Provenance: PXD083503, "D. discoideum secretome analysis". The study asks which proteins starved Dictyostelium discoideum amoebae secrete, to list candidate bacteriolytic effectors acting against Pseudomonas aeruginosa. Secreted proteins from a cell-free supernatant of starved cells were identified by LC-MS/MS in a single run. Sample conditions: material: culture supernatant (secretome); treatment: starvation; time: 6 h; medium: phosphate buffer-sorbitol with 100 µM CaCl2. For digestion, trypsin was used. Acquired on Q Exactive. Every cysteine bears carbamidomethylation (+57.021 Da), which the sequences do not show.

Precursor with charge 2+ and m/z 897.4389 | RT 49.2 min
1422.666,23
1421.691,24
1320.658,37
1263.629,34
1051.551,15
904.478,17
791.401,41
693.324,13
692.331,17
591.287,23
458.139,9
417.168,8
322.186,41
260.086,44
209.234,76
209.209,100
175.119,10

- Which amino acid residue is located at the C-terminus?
  The residue is arginine (R).

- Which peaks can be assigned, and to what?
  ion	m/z
y1	175.12
y2	322.19
y5	591.29
y6	692.33
y7	791.40
y8	904.48
y9	1051.55
y11	1263.63
y12	1320.66
y13	1421.69
b3	260.09

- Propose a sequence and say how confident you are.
    SGDITGPDFIVTGPDFR (0.99)

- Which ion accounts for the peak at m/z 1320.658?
  You are looking at y12 at m/z 1320.658, which corresponds to the last 12 residues (GPDFIVTGPDFR), charge 1+.